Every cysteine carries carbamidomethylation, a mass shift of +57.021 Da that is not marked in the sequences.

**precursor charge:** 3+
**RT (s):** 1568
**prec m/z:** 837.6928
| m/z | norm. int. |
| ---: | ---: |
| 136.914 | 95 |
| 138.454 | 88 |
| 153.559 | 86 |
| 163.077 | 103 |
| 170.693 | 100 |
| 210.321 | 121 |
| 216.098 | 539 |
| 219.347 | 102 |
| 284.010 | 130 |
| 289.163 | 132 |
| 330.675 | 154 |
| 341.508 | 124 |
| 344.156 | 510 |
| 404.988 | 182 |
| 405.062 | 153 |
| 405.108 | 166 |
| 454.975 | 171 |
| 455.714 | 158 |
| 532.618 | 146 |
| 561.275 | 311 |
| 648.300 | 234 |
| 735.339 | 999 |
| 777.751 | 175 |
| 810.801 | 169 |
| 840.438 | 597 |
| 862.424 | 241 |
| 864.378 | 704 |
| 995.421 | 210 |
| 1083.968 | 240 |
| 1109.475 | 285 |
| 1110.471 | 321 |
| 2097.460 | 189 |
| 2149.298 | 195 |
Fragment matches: y3 at 289.163, y6 at 561.275, y7 at 648.300, y8 at 735.339, y9 at 864.378, y10 at 995.421, y11 at 1109.475, y20 2+ at 1083.968, b2 at 216.098, b3 at 344.156, y11 isotope at 1110.471
Peptide call: SQQPYNNQGQQQNMESSGSQGGR as its M+1 isotope (highly likely)
Modifications: none
Matched intensity: 55%
Cleavages seen: 9 of 22
Protein match: TATA-binding protein-associated factor 2N (TAF15, Q92804)
Residues: 79-101

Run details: Sample from Homo sapiens. Method used for fragmentation: HCD.